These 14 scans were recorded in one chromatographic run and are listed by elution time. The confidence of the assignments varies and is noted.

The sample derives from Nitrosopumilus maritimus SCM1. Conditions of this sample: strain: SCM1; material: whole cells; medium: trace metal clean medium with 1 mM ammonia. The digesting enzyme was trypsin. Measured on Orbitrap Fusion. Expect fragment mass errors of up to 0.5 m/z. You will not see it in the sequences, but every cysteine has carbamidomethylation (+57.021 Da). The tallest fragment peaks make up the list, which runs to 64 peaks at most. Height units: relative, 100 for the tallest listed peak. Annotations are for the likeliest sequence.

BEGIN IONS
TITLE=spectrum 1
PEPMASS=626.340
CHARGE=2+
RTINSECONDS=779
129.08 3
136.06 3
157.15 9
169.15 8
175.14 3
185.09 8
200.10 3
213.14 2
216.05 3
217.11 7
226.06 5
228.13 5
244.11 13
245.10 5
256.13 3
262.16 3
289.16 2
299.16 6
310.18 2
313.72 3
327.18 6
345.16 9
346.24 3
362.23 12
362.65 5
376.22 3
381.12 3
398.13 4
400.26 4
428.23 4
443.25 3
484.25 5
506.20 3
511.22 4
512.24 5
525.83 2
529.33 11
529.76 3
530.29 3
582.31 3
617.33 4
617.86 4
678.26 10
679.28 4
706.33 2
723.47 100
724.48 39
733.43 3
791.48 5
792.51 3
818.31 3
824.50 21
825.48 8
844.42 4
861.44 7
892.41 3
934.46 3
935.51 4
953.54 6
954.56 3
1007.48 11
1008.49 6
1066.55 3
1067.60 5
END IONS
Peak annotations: 175.14 [y1], 262.16 [y2], 723.47 [y7], 362.23 [y7^2], 824.50 [y8], 953.54 [y9], 1067.60 [y10], 185.09 [b2], 299.16 [b3], 428.23 [b4], 244.11 [y2-H2O], 935.51 [y9-H2O], 512.24 [b5-NH3], 400.26 [a4], 157.15 [a2 or y1-H2O], 529.33 [b5 or y5], 724.48 [y7 M+1], 825.48 [y8 M+1], 954.56 [y9 M+1]
Top hit: ALNETPPPGLSR [very high]
Elemental formula: C54H90N16O18
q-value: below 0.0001
Protein match: Signal recognition particle 54 kDa protein (srp54, A9A214)
Species: Nitrosopumilus maritimus

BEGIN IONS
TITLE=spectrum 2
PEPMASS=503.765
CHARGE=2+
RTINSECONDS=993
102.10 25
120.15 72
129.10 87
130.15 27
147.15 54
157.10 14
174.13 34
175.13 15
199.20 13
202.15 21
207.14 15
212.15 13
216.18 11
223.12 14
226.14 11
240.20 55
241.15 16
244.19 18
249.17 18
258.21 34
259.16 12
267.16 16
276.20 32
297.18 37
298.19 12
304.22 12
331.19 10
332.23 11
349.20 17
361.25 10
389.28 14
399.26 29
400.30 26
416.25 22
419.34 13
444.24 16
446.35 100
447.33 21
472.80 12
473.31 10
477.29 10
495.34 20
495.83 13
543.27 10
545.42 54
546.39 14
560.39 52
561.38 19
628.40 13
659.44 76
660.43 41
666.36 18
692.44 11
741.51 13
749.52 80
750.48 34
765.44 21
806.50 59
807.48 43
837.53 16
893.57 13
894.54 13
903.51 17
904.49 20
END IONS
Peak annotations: 147.15 [y1], 276.20 [y2], 389.28 [y3], 446.35 [y4], 545.42 [y5], 692.44 [y6], 749.52 [y7], 258.21 [b2], 129.10 [y1-H2O], 240.20 [b2-H2O], 297.18 [b3-H2O], 444.24 [b4-H2O], 543.27 [b5-H2O], 102.10 [a1], 120.15 [immonium F], 447.33 [y4 M+1], 546.39 [y5 M+1], 750.48 [y7 M+1]
Top hit: EQGFVGLEK [very high]
Elemental formula: C45H71N11O15
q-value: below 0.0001
Protein match: PilT protein domain protein (Nmar_1054, A9A4H2)
Species: Nitrosopumilus maritimus

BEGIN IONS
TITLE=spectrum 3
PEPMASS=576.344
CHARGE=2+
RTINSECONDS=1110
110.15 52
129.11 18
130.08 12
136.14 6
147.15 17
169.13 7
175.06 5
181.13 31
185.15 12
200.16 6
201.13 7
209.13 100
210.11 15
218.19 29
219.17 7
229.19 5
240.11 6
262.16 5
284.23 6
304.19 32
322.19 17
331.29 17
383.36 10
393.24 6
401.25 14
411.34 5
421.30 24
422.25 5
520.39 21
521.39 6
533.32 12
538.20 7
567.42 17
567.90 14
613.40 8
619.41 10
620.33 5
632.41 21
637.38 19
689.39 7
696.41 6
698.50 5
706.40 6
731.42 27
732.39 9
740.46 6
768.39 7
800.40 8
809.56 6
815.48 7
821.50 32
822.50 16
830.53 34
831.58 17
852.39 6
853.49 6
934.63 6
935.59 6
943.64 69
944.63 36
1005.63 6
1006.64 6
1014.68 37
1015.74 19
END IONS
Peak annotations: 147.15 [y1], 218.19 [y2], 331.29 [y3], 533.32 [y5], 632.41 [y6], 731.42 [y7], 830.53 [y8], 943.64 [y9], 1014.68 [y10], 209.13 [b2], 322.19 [b3], 421.30 [b4], 520.39 [b5], 619.41 [b6], 706.40 [b7], 821.50 [b8], 934.63 [b9], 1005.63 [b10], 129.11 [y1-H2O], 200.16 [y2-H2O], 201.13 [y2-NH3], 304.19 [b3-H2O], 181.13 [a2], 393.24 [a4], 567.42 [precursor-H2O^2], 422.25 [b4 M+1], 521.39 [b5 M+1], 620.33 [b6 M+1], 732.39 [y7 M+1], 822.50 [b8 M+1], 831.58 [y8 M+1], 944.63 [y9 M+1], 1015.74 [y10 M+1]
Top hit: HALVVVSDIAK [very high]
Elemental formula: C52H90N14O15
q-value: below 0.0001
Protein match: Hydroxymethylglutaryl-CoA synthase (Nmar_0828, A9A5L3)
Species: Nitrosopumilus maritimus

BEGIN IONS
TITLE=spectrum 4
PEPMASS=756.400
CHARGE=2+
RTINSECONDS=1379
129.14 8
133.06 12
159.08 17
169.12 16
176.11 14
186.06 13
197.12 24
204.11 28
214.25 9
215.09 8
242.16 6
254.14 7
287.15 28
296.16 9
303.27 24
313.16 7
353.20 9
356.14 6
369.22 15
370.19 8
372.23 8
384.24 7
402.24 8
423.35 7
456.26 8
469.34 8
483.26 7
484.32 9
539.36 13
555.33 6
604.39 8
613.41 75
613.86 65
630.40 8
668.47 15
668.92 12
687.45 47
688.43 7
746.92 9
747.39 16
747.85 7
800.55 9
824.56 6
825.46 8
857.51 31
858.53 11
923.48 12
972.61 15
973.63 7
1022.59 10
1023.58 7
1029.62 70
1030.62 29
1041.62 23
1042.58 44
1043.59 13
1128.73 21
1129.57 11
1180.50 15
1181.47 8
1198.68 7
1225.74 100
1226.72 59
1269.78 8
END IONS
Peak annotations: 204.11 [y2], 303.27 [y3], 402.24 [y4], 630.40 [y6], 687.45 [y7], 800.55 [y8], 857.51 [y9], 972.61 [y10], 1029.62 [y11], 1128.73 [y12], 1225.74 [y13], 159.08 [b2], 287.15 [b3], 384.24 [b4], 483.26 [b5], 825.46 [b9], 129.14 [y1-H2O], 604.39 [y13-H2O^2], 668.47 [y14-H2O^2], 356.14 [a4], 613.41 [y13^2 or y6-NH3], 747.39 [precursor-H2O^2], 688.43 [y7 M+1], 858.53 [y9 M+1], 973.63 [y10 M+1], 1030.62 [y11 M+1], 1129.57 [y12 M+1], 1226.72 [y13 M+1]
Top hit: TGQPVGDGIGPMVVGK [very high]
Elemental formula: C65H110N18O21S
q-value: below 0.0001
Protein match: DUF1512 domain-containing protein (Nmar_0599, A9A366)
Species: Nitrosopumilus maritimus

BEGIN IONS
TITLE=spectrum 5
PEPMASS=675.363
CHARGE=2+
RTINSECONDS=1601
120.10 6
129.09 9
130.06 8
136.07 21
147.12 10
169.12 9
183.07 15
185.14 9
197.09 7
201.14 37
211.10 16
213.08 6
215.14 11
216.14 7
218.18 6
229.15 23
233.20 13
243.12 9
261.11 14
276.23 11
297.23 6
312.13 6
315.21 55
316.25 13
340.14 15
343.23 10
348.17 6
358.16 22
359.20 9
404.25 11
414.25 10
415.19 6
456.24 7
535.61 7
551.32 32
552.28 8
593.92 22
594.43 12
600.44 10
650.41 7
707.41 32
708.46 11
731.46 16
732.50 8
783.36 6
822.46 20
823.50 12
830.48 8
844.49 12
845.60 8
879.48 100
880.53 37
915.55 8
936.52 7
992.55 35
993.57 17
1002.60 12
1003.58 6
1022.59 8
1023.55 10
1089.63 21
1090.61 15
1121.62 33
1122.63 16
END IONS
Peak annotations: 147.12 [y1], 218.18 [y2], 315.21 [y3], 414.25 [y4], 600.44 [y6], 731.46 [y7], 844.49 [y8], 915.55 [y9], 1002.60 [y10], 1089.63 [y11], 593.92 [y12^2], 261.11 [b2], 348.17 [b3], 936.52 [b9], 129.09 [y1-H2O], 201.14 [y2-NH3], 297.23 [y3-H2O], 243.12 [b2-H2O], 233.20 [a2], 845.60 [y8 M+1], 1003.58 [y10 M+1], 1090.61 [y11 M+1]
Top hit: YPSSAIMSVVPAK [very high]
Elemental formula: C61H100N14O18S
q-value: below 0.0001
Protein match: Histidinol dehydrogenase (Nmar_1558, A9A5X6)
Species: Nitrosopumilus maritimus

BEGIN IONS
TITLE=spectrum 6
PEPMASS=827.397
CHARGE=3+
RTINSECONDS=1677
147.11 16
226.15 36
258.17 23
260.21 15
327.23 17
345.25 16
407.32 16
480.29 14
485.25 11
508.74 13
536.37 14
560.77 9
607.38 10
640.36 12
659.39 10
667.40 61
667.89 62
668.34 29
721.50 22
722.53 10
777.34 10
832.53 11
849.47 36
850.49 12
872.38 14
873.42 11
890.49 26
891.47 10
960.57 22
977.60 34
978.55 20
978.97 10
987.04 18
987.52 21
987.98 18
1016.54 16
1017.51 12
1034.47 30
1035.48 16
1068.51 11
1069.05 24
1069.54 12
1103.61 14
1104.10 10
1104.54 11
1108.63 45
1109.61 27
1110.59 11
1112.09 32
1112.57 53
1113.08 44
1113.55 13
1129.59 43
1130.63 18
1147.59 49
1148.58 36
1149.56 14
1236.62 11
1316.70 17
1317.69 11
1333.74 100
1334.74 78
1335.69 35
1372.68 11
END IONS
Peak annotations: 147.11 [y1], 260.21 [y2], 407.32 [y3], 536.37 [y4], 607.38 [y5], 721.50 [y6], 849.47 [y7], 977.60 [y8], 1108.63 [y9], 1236.62 [y10], 1333.74 [y11], 667.40 [y11^2], 987.04 [y17^2], 1068.51 [y18^2], 1112.09 [y19^2], 258.17 [b3], 345.25 [b4], 1034.47 [b10], 1147.59 [b11], 1372.68 [b13], 832.53 [y7-NH3], 960.57 [y8-NH3], 1316.70 [y11-NH3], 327.23 [b4-H2O], 1016.54 [b10-H2O], 1129.59 [b11-H2O], 480.29 [a5], 640.36 [a6], 722.53 [y6 M+1], 850.49 [y7 M+1], 978.55 [y8 M+1], 1017.51 [b10-H2O M+1], 1035.48 [b10 M+1], 1109.61 [y9 M+1], 1130.63 [b11-H2O M+1], 1148.58 [b11 M+1], 1317.69 [y11-NH3 M+1], 1334.74 [y11 M+1]
Top hit: SGLSYCGAHTIPQMQQNAEFIK [very high]
Elemental formula: C107H166N30O34S2
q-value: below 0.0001
Protein match: Inosine-5'-monophosphate dehydrogenase (guaB, A9A5Y7)
Species: Nitrosopumilus maritimus

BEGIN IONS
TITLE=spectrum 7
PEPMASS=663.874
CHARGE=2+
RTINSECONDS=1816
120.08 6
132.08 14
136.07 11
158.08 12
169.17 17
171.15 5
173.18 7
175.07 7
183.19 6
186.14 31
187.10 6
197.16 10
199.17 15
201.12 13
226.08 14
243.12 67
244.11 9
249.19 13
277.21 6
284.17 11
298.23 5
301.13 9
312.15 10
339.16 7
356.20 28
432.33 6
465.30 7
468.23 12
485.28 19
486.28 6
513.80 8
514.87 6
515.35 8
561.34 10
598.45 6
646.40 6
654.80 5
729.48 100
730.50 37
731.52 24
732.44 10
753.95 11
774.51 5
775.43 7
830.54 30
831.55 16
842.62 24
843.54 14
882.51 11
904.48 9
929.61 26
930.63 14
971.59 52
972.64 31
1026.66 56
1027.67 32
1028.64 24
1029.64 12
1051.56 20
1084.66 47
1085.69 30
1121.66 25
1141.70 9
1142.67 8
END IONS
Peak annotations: 175.07 [y1], 432.33 [y4], 729.48 [y7], 842.62 [y8], 971.59 [y9], 1084.66 [y10], 243.12 [b2], 356.20 [b3], 485.28 [b4], 158.08 [y1-NH3], 226.08 [b2-NH3], 339.16 [b3-NH3], 468.23 [b4-NH3], 654.80 [precursor-H2O^2], 730.50 [y7 M+1], 843.54 [y8 M+1], 972.64 [y9 M+1], 1085.69 [y10 M+1]
Top hit: NQIEIPSIVTGR [very high]
Elemental formula: C57H99N17O19
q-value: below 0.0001
Protein match: Glycosyl transferase family 2 (Nmar_0123, A9A162)
Species: Nitrosopumilus maritimus

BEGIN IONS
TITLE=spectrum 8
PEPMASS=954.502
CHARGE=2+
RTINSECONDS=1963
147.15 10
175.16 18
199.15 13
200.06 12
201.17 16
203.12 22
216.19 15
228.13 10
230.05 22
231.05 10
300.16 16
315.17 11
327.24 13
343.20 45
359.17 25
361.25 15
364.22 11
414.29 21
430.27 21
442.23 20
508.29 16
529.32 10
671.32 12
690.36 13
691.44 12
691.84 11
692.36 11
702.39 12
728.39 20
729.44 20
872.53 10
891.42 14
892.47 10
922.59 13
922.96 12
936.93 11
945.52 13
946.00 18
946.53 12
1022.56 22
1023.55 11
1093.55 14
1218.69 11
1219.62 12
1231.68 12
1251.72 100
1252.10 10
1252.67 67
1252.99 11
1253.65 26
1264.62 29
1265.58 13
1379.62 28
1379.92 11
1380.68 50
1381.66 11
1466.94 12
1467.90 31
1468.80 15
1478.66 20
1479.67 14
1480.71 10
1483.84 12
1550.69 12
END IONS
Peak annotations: 175.16 [y1], 692.36 [y6], 1251.72 [y11], 1379.62 [y12], 690.36 [y12^2], 230.05 [b2], 343.20 [b3], 442.23 [b4], 529.32 [b5], 1483.84 [b14-H2O], 315.17 [a3], 414.29 [a4], 945.52 [precursor-H2O^2]
Top hit: DNLVSKPYLDATIATMR [high]
Elemental formula: C83H138N22O27S
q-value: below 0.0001
Protein match: 3-phosphoshikimate 1-carboxyvinyltransferase (aroA, A9A231)
Species: Nitrosopumilus maritimus

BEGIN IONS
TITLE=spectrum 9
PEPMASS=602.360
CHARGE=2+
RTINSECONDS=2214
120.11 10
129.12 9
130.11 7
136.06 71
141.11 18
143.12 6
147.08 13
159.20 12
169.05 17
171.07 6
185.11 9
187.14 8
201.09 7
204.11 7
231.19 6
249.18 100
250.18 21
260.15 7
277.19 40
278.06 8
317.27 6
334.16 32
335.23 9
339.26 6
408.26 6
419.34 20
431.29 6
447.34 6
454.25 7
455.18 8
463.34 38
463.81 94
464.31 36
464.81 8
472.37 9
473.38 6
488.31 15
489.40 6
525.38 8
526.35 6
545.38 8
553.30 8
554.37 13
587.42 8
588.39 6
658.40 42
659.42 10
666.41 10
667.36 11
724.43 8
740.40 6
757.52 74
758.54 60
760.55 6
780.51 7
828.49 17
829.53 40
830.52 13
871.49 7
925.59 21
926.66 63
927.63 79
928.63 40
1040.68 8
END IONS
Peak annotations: 147.08 [y1], 204.11 [y2], 317.27 [y3], 431.29 [y4], 488.31 [y5], 658.40 [y7], 757.52 [y8], 927.63 [y10], 1040.68 [y11], 277.19 [b2], 334.16 [b3], 447.34 [b4], 129.12 [y1-H2O], 187.14 [y2-NH3], 740.40 [y8-NH3], 260.15 [b2-NH3], 249.18 [a2], 419.34 [a4], 489.40 [y5 M+1], 659.42 [y7 M+1], 928.63 [y10 M+1]
Top hit: YLGIVGLGNIGK [very high]
Elemental formula: C56H94N14O15
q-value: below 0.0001
Protein match: D-isomer specific 2-hydroxyacid dehydrogenase NAD-binding (Nmar_1258, A9A1H5)
Species: Nitrosopumilus maritimus

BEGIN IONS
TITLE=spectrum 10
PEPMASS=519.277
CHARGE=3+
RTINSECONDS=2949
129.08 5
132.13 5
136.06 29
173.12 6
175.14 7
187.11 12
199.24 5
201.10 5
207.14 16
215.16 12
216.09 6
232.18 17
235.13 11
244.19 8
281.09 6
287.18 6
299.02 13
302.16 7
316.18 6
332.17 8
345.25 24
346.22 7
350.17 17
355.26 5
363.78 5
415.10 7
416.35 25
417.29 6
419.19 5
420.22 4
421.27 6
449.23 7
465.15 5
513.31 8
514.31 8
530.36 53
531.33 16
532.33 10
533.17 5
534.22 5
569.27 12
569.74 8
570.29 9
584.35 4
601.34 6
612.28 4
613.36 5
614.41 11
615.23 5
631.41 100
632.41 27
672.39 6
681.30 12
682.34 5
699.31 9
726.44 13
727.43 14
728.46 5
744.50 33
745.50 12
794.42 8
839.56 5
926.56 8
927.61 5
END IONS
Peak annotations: 175.14 [y1], 232.18 [y2], 345.25 [y3], 173.12 [y3^2], 416.35 [y4], 530.36 [y5], 631.41 [y6], 316.18 [y6^2], 744.50 [y7], 235.13 [b2], 350.17 [b3], 449.23 [b4], 612.28 [b5], 699.31 [b6], 215.16 [y2-NH3], 613.36 [y6-H2O], 614.41 [y6-NH3], 726.44 [y7-H2O], 727.43 [y7-NH3], 839.56 [y8-H2O], 926.56 [y9-H2O], 332.17 [b3-H2O], 681.30 [b6-H2O], 794.42 [b7-H2O], 207.14 [a2], 584.35 [a5], 136.06 [immonium Y], 417.29 [y4 M+1], 531.33 [y5 M+1], 615.23 [y6-NH3 M+1], 632.41 [y6 M+1], 728.46 [y7-NH3 M+1], 745.50 [y7 M+1]
Top hit: FSDVYSILTNAIGR [very high]
Elemental formula: C70H110N18O22
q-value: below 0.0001
Protein match: Chemotaxis protein (Nmar_0445, A9A5E2)
Species: Nitrosopumilus maritimus

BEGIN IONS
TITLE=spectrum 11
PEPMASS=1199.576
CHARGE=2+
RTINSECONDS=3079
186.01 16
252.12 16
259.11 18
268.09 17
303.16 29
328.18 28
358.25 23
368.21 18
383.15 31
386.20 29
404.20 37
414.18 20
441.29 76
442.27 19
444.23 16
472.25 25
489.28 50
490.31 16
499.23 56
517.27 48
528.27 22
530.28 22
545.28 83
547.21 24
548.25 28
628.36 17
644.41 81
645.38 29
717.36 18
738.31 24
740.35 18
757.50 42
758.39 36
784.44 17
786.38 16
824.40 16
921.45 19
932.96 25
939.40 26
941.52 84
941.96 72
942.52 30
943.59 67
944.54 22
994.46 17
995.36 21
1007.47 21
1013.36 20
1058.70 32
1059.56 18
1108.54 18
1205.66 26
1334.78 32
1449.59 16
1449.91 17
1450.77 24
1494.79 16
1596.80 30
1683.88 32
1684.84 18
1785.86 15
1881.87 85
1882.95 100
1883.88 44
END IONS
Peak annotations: 303.16 [y3], 545.28 [y5], 644.41 [y6], 757.50 [y7], 943.59 [y8], 1058.70 [y9], 1205.66 [y10], 1334.78 [y11], 1449.91 [y12], 1596.80 [y13], 1683.88 [y14], 1881.87 [y16], 941.52 [y16^2], 1007.47 [y17^2], 386.20 [b5], 517.27 [b6], 414.18 [y4-NH3], 528.27 [y5-NH3], 368.21 [b5-H2O], 499.23 [b6-H2O], 784.44 [b9-H2O], 358.25 [a5], 489.28 [a6], 921.45 [a10], 645.38 [y6 M+1], 944.54 [y8 M+1], 1059.56 [y9 M+1], 1684.84 [y14 M+1], 1882.95 [y16 M+1]
Top hit: LAGSGMPTSFDEFDWIVNQGVK [very high]
Elemental formula: C108H160N26O34S
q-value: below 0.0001
Protein match: Dual specificity protein phosphatase (Nmar_1760, A9A3V6)
Species: Nitrosopumilus maritimus

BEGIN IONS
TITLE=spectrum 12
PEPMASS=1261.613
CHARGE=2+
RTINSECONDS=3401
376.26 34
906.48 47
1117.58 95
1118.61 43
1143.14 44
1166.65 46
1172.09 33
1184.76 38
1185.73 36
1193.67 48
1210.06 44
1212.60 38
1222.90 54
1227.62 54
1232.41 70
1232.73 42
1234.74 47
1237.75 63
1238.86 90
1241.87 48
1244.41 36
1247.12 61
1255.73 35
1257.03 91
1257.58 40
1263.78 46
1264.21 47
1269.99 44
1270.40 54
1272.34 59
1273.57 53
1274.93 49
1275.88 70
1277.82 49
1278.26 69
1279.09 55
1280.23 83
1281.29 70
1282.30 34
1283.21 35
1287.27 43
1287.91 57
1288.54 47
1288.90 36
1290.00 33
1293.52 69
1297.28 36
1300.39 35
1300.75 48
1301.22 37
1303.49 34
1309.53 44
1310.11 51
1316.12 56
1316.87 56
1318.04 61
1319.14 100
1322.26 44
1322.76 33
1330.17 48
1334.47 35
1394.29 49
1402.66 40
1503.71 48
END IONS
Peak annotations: 376.26 [y3], 1117.58 [y10], 1232.41 [y11], 1402.66 [y13], 1503.71 [y14], 906.48 [y8 or b8], 1118.61 [y10 M+1]
Top hit: DTAFLLNMITGLDPNDNTTVDNK [high]
Elemental formula: C107H172N28O40S
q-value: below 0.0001
Protein match: Glutamyl-tRNA(Gln) amidotransferase subunit A (gatA, A9A1D0)
Species: Nitrosopumilus maritimus

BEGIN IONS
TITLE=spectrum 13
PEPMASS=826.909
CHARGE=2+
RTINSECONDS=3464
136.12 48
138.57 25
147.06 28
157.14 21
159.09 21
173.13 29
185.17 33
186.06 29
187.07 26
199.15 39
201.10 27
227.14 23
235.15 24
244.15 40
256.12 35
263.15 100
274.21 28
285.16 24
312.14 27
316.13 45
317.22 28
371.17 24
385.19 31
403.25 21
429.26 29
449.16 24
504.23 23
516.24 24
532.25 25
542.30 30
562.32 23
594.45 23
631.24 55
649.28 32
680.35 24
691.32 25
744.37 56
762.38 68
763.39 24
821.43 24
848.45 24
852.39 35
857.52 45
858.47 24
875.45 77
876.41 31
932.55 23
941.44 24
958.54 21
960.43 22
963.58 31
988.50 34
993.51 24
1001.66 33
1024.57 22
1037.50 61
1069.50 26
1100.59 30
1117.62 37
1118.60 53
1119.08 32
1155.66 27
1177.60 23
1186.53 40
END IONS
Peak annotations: 263.15 [y2], 449.16 [y4], 201.10 [b2], 316.13 [b3], 562.32 [b5], 649.28 [b6], 762.38 [b7], 875.45 [b8], 988.50 [b9], 1117.62 [b10], 429.26 [b4-H2O], 631.24 [b6-H2O], 744.37 [b7-H2O], 173.13 [a2], 763.39 [b7 M+1], 876.41 [b8 M+1]
Top hit: ISDMDSILLESVSFP [very high]
Elemental formula: C73H117N15O26S
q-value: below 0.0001
Protein match: glycine--tRNA ligase (Nmar_0063, A9A554)
Species: Nitrosopumilus maritimus

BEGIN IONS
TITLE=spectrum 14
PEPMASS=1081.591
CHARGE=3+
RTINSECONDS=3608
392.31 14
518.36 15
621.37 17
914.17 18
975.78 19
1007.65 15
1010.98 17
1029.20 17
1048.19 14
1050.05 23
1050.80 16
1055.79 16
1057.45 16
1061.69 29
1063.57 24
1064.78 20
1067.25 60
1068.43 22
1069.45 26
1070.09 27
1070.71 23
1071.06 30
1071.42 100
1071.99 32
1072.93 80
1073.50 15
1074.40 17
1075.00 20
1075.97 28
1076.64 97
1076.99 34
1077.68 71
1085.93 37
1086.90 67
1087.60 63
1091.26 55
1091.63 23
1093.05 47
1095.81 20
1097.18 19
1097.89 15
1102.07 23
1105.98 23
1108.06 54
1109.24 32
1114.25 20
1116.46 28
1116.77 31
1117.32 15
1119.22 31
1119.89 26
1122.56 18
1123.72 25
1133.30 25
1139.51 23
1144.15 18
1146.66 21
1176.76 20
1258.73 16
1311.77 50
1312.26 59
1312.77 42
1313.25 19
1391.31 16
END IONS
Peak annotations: 518.36 [y5], 1074.40 [y10], 1258.73 [y12], 1007.65 [y20^2], 1311.77 [y26^2], 392.31 [b3], 621.37 [b6], 1057.45 [y21^2 or y10-NH3]
Top hit: DLYAGTPVSLIVTSPNGSIVAIDQITVGADKK [low]